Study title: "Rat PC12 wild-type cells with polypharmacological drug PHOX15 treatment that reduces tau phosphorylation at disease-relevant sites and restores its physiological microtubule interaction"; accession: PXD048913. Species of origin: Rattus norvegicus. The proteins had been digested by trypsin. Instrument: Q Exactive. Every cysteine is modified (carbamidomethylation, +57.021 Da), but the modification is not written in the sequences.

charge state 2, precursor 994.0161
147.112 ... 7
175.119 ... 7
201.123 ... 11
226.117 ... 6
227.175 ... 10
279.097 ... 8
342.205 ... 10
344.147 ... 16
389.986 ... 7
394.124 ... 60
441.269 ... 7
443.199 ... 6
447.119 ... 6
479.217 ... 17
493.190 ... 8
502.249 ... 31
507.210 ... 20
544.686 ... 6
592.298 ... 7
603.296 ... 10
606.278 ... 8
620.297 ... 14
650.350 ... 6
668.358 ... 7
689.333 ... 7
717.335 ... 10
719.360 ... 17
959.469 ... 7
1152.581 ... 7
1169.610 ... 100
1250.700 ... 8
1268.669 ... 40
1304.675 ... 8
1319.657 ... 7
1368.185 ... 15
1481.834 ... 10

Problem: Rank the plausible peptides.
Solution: YDDILVVPIIENTPEEK (confidence 99%)

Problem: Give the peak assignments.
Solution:
| m/z | ion |
|---|---|
| 147.112 | y1 |
| 227.175 | int IL |
| 279.097 | b2 |
| 344.147 | int DDI |
| 394.124 | b3 |
| 441.269 | int DILV |
| 502.249 | y4 |
| 507.210 | b4 |
| 592.298 | a5 |
| 603.296 | y5 |
| 620.297 | b5 |
| 668.358 | int PIIENT |
| 717.335 | y6 |
| 719.360 | b6 |
| 959.469 | y8 |
| 1152.581 | y10-NH3 |
| 1169.610 | y10 |
| 1268.669 | y11 |

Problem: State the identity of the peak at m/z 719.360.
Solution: The annotation at m/z 719.360 is b6, which stands for the first 6 residues (YDDILV), charge 1+.

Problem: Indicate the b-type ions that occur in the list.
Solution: b2, b3, b4, b5 and b6.